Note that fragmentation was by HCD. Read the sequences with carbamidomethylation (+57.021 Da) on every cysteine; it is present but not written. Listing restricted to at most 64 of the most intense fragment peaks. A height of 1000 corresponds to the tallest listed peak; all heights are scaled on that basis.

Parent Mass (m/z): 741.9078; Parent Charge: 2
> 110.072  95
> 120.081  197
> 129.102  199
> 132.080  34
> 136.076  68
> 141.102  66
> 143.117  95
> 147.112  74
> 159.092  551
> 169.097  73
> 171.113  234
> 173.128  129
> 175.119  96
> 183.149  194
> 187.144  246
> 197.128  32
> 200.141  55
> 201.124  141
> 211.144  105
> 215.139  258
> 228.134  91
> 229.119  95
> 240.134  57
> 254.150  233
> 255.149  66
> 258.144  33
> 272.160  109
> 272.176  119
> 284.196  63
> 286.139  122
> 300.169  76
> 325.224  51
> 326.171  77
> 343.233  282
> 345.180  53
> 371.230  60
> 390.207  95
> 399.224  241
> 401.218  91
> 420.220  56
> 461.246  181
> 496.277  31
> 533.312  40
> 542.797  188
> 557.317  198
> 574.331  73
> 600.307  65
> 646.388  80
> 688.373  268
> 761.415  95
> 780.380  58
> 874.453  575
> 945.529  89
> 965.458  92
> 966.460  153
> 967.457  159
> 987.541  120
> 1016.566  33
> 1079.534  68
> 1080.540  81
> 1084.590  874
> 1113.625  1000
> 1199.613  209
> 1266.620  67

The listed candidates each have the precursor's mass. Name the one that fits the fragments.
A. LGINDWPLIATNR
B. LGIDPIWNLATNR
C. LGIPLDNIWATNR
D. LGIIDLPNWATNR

B. Match counts for b and y ions: 8 for A, 15 for B, 8 for C and 7 for D.

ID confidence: very high
Peak assignments: y1 +R 175.12, y3 +TN 390.21, y4 +A 461.25, y5 +L 574.33, y6 +N 688.37, y7 +W 874.45, y8 +I 987.54, y9 +P 1084.59, y9++ 542.80, y10 +D 1199.61, y10++ 600.31, b2 +LG 171.11, b3 +I 284.20, b4 +D 399.22, b5 +P 496.28, a2 143.12, a4 371.23, int PI-CO 183.15, int NL-CO 200.14, int ID-CO 201.12, int PI 211.14, int NL 228.13, int ID 229.12, int IW-CO 272.18, int GID 286.14, int IW 300.17, int IDP 326.17, immonium W 159.09